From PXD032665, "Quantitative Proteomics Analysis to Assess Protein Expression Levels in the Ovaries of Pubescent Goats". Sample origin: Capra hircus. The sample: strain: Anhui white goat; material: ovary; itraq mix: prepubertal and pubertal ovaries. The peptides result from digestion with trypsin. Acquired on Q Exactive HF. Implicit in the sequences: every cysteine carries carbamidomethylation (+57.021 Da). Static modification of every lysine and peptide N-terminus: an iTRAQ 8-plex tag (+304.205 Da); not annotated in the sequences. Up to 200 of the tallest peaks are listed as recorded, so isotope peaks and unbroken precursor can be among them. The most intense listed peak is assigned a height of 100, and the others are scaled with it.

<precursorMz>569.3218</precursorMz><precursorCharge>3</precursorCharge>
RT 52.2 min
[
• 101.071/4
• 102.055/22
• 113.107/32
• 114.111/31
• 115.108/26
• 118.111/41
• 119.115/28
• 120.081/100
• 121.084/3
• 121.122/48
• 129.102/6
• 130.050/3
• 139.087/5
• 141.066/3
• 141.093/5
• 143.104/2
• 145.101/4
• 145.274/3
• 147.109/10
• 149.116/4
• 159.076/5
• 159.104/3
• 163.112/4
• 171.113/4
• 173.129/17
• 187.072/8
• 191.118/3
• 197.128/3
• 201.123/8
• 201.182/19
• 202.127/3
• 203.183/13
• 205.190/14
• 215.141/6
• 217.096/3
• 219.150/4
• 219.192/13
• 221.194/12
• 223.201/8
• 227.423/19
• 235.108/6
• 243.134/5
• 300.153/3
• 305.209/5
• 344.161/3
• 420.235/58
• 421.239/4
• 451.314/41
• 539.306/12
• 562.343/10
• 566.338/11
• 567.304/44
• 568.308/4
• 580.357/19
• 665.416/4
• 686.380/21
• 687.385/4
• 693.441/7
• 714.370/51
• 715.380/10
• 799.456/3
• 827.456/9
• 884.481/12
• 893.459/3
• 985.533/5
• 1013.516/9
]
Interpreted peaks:
* 102.055 = imm(E)
* 113.107 = tag reporter
* 114.111 = tag reporter
* 115.108 = tag reporter
* 118.111 = tag reporter
* 119.115 = tag reporter
* 121.122 = tag reporter
* 171.113 = internal LG
* 243.134 = internal EL
* 300.153 = internal LGE
* 305.209 = cleaved tag
* 420.235 = b1
* 421.239 = b1 13C
* 451.314 = y1
* 539.306 = a2
* 562.343 = y2-H2O
* 567.304 = b2
* 568.308 = b2 13C
* 580.357 = y2
* 686.380 = a3
* 687.385 = a3 13C
* 693.441 = y3
* 714.370 = b3
* 715.380 = b3 13C
* 799.456 = a4
* 827.456 = b4
* 884.481 = b5
* 1013.516 = b6
Rank 1: DFFLGELEK (prob. 0.99)
Mods: only the fixed ones
Molecular formula: C66[13C]14H124N16[15N]2O22
Monoisotopic mass: 1704.9548 Da
Neutral mass: 1704.944 Da
Order not fixed by the main ion series: none